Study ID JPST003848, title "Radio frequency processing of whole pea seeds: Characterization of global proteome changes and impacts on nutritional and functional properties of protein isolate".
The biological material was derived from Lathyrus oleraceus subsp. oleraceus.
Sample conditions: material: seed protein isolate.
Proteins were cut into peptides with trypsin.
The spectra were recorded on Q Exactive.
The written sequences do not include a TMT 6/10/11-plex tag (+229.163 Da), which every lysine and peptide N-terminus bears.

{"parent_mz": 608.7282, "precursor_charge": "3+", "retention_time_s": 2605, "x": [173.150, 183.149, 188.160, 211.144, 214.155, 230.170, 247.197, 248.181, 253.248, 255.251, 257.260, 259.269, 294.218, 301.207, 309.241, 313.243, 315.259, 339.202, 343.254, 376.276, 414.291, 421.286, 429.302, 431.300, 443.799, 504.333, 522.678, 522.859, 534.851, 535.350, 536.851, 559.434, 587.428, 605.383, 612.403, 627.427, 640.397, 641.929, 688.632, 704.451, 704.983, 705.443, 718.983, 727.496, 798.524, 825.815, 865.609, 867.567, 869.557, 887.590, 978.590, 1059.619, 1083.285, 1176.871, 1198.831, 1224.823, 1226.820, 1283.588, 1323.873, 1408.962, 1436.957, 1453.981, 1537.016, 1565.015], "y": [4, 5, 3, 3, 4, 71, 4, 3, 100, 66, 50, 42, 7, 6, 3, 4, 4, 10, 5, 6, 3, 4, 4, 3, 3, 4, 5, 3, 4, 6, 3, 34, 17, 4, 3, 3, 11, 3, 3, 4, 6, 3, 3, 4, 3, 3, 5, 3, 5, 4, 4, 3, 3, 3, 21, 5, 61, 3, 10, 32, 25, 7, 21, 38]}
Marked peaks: 230.170 intact tag, 294.218 b1²⁺, 339.202 internal PIQ, 559.434 a1, 587.428 b1, 640.397 internal PNAK, 718.983 b7²⁺, 798.524 b3, 869.557 b4, 1198.831 a5, 1226.820 b5, 1323.873 b6, 1408.962 a7, 1436.957 b7, 1537.016 a8, 1565.015 b8
Candidates, best first:
* KPNAKPIQIAG [0.95]
Molecular formula: C75[13C]12H149N18[15N]3O20; Calculated mass: 1823.1601 Da; Error: +1.4 ppm; Bond coverage: 7 of 10; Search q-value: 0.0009; Protein: SHSP domain-containing protein (KIW84_021206, A0A9D4Y7Q9); Location: 147-157